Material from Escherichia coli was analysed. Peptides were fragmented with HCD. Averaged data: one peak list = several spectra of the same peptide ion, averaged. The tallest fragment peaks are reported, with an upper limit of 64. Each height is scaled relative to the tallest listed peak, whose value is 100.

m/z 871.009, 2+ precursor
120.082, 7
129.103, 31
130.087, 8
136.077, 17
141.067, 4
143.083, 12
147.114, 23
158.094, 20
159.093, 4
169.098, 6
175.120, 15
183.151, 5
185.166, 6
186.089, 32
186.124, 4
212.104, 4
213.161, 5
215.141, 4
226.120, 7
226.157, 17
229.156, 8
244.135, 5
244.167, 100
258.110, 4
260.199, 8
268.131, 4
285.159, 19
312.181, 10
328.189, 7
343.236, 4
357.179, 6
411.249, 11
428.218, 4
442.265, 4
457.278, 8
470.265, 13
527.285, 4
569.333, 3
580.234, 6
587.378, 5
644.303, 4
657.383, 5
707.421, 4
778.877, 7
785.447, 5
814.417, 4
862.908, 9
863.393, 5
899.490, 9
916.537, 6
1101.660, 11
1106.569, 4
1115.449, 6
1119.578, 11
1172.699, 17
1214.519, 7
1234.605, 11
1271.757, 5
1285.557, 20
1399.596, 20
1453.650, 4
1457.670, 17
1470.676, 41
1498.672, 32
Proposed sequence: VLDAAVAGKITDVEVLK
ID confidence: confident, 99%
Modifications: none
Elemental formula: C78H137N19O25
Explained intensity: 22%
Protein: Elongation factor Ts (tsf, P0A6P1)
Location: 96-112
Order not fixed by the main ion series: V1-L2, G8-K9, I10-D12, V13-V15
Labelled peaks: 129.103 -> y_1-H2O, 130.087 -> y_1-NH3, 147.114 -> y_1, 185.166 -> a_2, 213.161 -> b_2, 260.199 -> y_2, 328.189 -> b_3, 442.265 -> a_5, 470.265 -> b_5, 569.333 -> b_6, 587.378 -> y_5, 707.421 -> y_14^2, 785.447 -> y_7-H2O, 916.537 -> y_8, 1101.660 -> y_10, 1172.699 -> y_11, 1271.757 -> y_12